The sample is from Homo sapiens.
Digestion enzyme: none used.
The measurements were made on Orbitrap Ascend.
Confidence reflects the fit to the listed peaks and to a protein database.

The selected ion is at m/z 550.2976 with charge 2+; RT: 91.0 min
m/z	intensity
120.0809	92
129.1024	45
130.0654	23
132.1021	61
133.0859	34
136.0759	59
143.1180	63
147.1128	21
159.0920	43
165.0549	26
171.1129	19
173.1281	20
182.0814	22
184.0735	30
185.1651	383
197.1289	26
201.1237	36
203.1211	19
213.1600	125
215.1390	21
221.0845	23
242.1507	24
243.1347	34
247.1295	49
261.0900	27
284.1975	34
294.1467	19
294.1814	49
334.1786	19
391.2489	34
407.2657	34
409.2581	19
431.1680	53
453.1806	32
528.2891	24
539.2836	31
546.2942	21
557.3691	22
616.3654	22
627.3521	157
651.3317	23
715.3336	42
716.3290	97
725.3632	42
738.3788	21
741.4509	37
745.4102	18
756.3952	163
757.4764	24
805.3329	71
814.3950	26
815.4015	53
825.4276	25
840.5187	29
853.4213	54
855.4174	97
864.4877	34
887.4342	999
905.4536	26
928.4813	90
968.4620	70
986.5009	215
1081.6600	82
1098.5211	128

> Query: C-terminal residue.
K = lysine.

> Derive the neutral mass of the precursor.
(m/z − 1.00728) × 2 = 1098.581 Da.

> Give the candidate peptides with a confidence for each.
#1 IVMEGYLFK, firm, 99%

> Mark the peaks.
imm. F	120.08
y1-H2O	129.10
imm. Y	136.08
y1	147.11
a2	185.17
b2	213.16
int. ME	261.09
y2	294.18
int. GYL	334.18
y3	407.27
y5	627.35
y6-H2O	738.38
y6	756.40
y7	887.43
y8	986.50

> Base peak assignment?
The peak at m/z 887.4342 is assigned to y7, which represents the last 7 residues (MEGYLFK), charge 1+.

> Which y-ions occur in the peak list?
y1, y2, y3, y5, y6, y7 and y8.